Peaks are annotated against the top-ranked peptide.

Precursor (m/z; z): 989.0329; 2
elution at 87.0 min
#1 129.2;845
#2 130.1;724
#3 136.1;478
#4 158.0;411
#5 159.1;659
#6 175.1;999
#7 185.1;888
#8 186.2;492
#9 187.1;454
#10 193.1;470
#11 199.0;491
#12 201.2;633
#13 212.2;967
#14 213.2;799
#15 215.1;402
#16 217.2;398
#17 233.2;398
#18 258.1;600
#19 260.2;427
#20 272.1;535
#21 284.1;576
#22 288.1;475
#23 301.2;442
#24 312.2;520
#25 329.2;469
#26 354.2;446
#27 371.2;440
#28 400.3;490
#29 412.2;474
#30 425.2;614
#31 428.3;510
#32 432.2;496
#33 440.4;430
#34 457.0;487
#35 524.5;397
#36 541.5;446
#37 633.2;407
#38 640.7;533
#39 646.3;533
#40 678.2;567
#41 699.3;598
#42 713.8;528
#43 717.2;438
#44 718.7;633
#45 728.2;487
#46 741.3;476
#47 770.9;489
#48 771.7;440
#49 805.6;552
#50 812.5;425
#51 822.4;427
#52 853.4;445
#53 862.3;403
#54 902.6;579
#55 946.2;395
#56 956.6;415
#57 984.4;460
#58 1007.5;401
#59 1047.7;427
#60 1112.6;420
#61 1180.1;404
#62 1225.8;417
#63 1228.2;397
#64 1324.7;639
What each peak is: y1 +R 175.1 | y2 +P 272.1 | y3 +Q 400.3 | y6 +PAM 699.3 | y7 +L 812.5 | y9 +GD 984.4 | y10 +Q 1112.6 | y11 +L 1225.8 | y12 +V 1324.7 | b2 +AG 129.2
Sequence: AGTPNIVVLQGDLPAMQPR (prob. 99%)
PTMs: none; Theoretical neutral mass: 1976.0513 Da; Intensity explained: 18%; From protein: Phosphoenolpyruvate guanylyltransferase (fbiD, A0QUZ4); Species: Mycolicibacterium smegmatis; Observed mass: 1976.051 Da; Stretches of unproven order: A1-G2, T3-V7, G11-D12, P14-M16

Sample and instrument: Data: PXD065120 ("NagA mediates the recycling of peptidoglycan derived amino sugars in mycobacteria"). Organism(s): Mycolicibacterium smegmatis. Recorded for this sample: material: whole cells; medium: Middlebrook 7H9; time: mid-exponential phase (OD600 0.8); genotype: nagA deletion mutant. The peptides come from proteins digested with trypsin. Instrument: Orbitrap Fusion. Fragments were measured at unit resolution, so match them within 0.5 m/z.